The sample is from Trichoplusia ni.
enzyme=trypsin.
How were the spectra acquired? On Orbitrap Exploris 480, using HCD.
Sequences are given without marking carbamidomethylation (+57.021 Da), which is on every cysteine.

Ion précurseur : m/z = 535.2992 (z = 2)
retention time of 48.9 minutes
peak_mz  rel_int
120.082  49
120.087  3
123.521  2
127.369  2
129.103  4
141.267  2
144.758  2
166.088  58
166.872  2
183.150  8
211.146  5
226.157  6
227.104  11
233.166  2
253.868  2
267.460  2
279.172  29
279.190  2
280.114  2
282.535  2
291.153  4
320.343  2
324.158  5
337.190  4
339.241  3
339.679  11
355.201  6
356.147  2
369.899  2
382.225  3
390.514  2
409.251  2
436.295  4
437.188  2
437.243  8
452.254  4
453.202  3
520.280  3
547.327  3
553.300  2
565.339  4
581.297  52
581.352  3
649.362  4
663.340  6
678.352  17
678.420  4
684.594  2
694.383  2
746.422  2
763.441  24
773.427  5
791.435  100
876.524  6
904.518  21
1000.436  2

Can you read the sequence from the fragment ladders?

The neutral mass is 1068.584 Da for the 2+ precursor at m/z 535.2992.

The b series goes from the N-terminus, and its starting value is a proton (1.007):
b2 226.157: +225.150 = perhaps K + P (order unknown)
b3 355.201: +129.044 = E
b4 452.254: +97.053 = P
b5 581.297: +129.043 = E
b6 678.352: +97.055 = P
b7 791.435: +113.083 = L/I
b8 904.518: +113.083 = L/I
Step from the last b ion to MH+ less water: 147.06 = F

These steps get as far as [225.150]EPEPLLF, leaving the gaps open. Leu and Ile weigh the same, so both are written L.

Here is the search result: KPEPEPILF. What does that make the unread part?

The gap of 225.150 is KP, calculated 225.148.
Calculated mass 1068.586 Da; observed 1068.584 Da.

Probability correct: 99%
Peak annotations:
791.435: b7
166.088: y1
581.297: b5
120.082: F immonium
279.172: y2
763.441: a7
904.518: b8
678.352: b6
227.104: internal PE
339.679: b6^2+
183.150: internal PI-CO
437.243: internal PEPI
355.201: b3
226.157: b2
876.524: a8
663.340: internal PEPEPI
324.158: internal PEP
211.146: internal PI
773.427: b7-H2O
337.190: b3-H2O
291.153: b5^2+
452.254: b4
453.202: internal PEPE
553.300: a5
356.147: internal EPE